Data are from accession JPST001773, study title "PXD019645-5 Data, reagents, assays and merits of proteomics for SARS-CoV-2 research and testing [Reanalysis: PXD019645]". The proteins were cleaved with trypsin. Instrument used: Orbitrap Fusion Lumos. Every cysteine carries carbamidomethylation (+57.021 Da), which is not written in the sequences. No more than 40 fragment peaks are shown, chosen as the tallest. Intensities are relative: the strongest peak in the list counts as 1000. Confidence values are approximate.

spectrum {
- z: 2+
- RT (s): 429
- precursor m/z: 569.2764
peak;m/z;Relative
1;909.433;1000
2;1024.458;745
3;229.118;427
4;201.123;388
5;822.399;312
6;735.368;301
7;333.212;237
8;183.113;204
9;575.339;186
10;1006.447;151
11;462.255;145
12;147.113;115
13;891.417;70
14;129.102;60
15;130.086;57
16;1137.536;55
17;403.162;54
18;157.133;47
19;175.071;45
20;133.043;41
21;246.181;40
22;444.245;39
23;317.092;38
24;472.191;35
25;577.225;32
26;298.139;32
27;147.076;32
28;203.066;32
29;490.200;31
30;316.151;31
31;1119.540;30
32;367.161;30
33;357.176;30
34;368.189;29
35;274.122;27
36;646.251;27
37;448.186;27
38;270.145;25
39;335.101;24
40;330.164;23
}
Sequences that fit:
1. LDSSCLESVK [high]
Elemental formula: C46H80N12O19S | Theoretical neutral mass: 1136.5383 Da | Measured neutral mass: 1136.538 Da
Marked peaks:
- 129.102: y1-H2O
- 130.086: y1-NH3
- 133.043: immonium C(cam)
- 147.076: int(SS-CO)
- 147.113: y1
- 175.071: int(SS)
- 201.123: a2
- 203.066: int(DS)
- 229.118: b2
- 246.181: y2
- 274.122: int(CL)
- 298.139: b3-H2O
- 316.151: b3
- 317.092: int(SSC-H2O)
- 330.164: int(LES)
- 333.212: y3
- 335.101: int(SSC)
- 368.189: y6++
- 403.162: int(CLE)
- 444.245: y4-H2O
- 448.186: int(SSCL)
- 462.255: y4
- 575.339: y5
- 735.368: y6
- 822.399: y7
- 891.417: y8-H2O
- 909.433: y8
- 1006.447: y9-H2O
- 1024.458: y9
- 1137.536: prec